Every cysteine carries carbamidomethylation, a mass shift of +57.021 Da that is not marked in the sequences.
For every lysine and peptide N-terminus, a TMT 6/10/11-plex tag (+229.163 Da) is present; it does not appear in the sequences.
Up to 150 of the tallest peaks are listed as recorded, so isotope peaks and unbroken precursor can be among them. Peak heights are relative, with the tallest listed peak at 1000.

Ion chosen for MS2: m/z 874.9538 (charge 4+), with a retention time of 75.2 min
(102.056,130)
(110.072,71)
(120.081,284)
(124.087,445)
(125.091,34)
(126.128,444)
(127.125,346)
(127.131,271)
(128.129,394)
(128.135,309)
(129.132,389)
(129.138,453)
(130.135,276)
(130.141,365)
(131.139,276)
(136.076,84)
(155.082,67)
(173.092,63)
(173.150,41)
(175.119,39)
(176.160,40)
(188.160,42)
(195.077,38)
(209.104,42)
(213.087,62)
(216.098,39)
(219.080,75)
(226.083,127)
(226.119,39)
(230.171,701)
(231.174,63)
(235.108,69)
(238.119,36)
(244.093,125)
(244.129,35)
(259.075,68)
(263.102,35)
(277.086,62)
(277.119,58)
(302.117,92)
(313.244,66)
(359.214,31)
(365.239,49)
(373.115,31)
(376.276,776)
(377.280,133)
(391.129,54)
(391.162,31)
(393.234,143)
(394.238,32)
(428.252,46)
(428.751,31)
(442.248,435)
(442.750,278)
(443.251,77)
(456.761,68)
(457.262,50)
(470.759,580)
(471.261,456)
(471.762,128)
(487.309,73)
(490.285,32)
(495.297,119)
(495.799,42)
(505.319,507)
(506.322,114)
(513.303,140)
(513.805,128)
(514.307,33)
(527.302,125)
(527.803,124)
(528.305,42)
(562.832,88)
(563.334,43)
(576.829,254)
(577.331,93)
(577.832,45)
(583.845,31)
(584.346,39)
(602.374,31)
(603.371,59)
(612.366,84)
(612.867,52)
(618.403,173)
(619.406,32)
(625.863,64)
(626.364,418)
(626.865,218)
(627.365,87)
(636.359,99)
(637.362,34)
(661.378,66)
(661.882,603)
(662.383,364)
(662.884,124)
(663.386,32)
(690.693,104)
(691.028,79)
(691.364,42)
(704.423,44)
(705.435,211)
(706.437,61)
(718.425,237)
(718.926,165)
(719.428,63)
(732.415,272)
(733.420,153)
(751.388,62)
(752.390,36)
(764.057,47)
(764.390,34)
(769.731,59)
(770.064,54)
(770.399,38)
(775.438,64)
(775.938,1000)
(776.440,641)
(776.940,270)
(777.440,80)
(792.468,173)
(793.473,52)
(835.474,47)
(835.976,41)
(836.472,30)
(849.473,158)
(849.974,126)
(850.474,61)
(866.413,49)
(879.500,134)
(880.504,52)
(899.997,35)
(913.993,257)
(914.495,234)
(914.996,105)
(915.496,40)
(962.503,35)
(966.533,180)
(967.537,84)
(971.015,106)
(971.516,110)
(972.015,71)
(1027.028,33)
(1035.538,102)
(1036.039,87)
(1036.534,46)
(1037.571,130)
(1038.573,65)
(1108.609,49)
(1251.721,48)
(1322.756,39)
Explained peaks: 376.276: y1, 505.319: y2, 618.403: y3, 705.435: y4, 792.468: y5, 879.500: y6, 966.533: y7, 1037.571: y8, 1108.609: y9, 359.214: b1, 495.297: b4 2+, 576.829: b5 2+, 1251.721: b6, 626.364: b6 2+, 1322.756: b7, 661.882: b7 2+, 718.425: b8 2+, 775.938: b9 2+, 849.473: b10 2+, 913.993: b11 2+, 971.015: b12 2+, 1035.538: b13 2+, 487.309: y2-H2O, 775.438: y5-NH3, 962.503: b12-NH3 2+, 1027.028: b13-NH3 2+, 155.082: int(AT-H2O), 173.092: int(AT), 216.098: int(EN-CO), 219.080: int(M[Oxidation]A), 226.083: int(EN-H2O), 226.119: int(ATA-H2O), 235.108: int(DF-CO), 244.093: int(EN), 244.129: int(ATA), 259.075: int(EM[Oxidation]-H2O), 263.102: int(DF), 277.086: int(EM[Oxidation]), 277.119: int(FE), 373.115: int(NEM[Oxidation]-H2O), 391.129: int(NEM[Oxidation]), 391.162: int(FEN), 102.056: imm E, 120.081: imm F, 136.076: imm Y, 230.171: whole tag, 126.128: tag reporter, 127.125: tag reporter, 127.131: tag reporter, 128.129: tag reporter, 128.135: tag reporter, 129.132: tag reporter, 129.138: tag reporter, 130.135: tag reporter, 130.141: tag reporter, 131.139: tag reporter, 231.174: whole tag 13C, 377.280: y1 13C, 495.799: b4 2+ 13C, 506.322: y2 13C, 577.331: b5 2+ 13C, 577.832: b5 2+ 13C2, 619.406: y3 13C, 626.865: b6 2+ 13C, 627.365: b6 2+ 13C2, 662.383: b7 2+ 13C, 662.884: b7 2+ 13C2, 663.386: b7 2+ 13C3, 706.437: y4 13C, 718.926: b8 2+ 13C, 719.428: b8 2+ 13C2, 776.440: b9 2+ 13C, 776.940: b9 2+ 13C2, 777.440: b9 2+ 13C3, 793.473: y5 13C, 849.974: b10 2+ 13C, 850.474: b10 2+ 13C2, 880.504: y6 13C, 914.495: b11 2+ 13C, 914.996: b11 2+ 13C2, 915.496: b11 2+ 13C3, 967.537: y7 13C, 971.516: b12 2+ 13C, 972.015: b12 2+ 13C2, 1036.039: b13 2+ 13C, 1036.534: b13 2+ 13C2, 1038.573: y8 13C
Candidate: EKLCYVALDFENEM[Oxidation]ATAASSSSLEK
Estimated confidence: 0.99
Mods: oxidation on M14; Calculated monoisotopic mass: 3495.7722 Da; Bond coverage: 20 of 24; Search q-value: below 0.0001; Measured neutral mass: 3495.786 Da; Stretches of unproven order: K2-C4, M14-T16

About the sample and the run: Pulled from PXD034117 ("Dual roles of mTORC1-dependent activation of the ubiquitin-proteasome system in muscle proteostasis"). The biological material was derived from Mus musculus. Sample details: material: skeletal muscle. Cleaved with trypsin. Note that the instrument was Q Exactive HF.